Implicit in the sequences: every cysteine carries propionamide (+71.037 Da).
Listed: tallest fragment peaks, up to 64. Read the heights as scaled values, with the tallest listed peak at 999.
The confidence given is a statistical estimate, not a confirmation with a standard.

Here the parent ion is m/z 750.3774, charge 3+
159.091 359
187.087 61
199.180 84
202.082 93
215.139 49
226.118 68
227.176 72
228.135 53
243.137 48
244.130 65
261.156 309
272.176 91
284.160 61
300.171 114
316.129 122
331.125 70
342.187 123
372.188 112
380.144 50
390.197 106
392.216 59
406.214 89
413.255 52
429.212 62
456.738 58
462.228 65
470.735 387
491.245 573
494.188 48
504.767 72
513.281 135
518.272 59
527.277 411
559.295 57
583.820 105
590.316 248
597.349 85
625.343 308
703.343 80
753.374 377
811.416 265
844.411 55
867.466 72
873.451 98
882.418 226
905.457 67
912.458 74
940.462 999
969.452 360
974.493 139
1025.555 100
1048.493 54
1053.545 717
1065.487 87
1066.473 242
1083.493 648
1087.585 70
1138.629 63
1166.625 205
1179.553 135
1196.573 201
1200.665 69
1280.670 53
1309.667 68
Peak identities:
immonium W 159.091
y(3)-NH3++ 187.087
int LL-CO 199.180
int NS 202.082
int LL 227.176
int LN 228.135
y(2)-NH3 244.130
y(2) 261.156
int PSV 284.160
int WE 316.129
int NSE 331.125
b(3) 342.187
y(3)-H2O 372.188
int SEY 380.144
y(3) 390.197
b(7)++ 406.214
int WEL 429.212
b(8)++ 470.735
y(4) 491.245
int NSEY 494.188
b(9)-H2O++ 518.272
b(9)++ 527.277
b(10)++ 583.820
y(5) 590.316
a(6) 597.349
b(6) 625.343
y(6) 753.374
b(7) 811.416
y(7) 882.418
b(8) 940.462
y(8) 969.452
a(9) 1025.555
b(9) 1053.545
y(9)-H2O 1065.487
y(9)-NH3 1066.473
y(9) 1083.493
a(10) 1138.629
b(10) 1166.625
y(10)-NH3 1179.553
y(10) 1196.573
b(11) 1280.670
y(11) 1309.667
Candidates, best first:
* GQRPSVWELLNSEYVTENK (confidence 0.99)
Mods: none
Precursor error: -0.9 ppm
Bond coverage: 13 of 18
Protein match: Epiplakin 1 (EPPK1, A0A3Q1LMV9)
Species: Bos taurus
Residues whose order the peaks leave open: G1-R3, P4-V6, N18-K19

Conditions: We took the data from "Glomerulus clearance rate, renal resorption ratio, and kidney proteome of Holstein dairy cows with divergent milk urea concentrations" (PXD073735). Sample source (organism): Bos taurus. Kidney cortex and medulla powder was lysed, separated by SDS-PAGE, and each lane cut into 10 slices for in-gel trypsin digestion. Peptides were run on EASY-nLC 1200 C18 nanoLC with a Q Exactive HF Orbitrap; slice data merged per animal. Protease for the digest: trypsin. The experiment used Q Exactive HF as its mass spectrometer.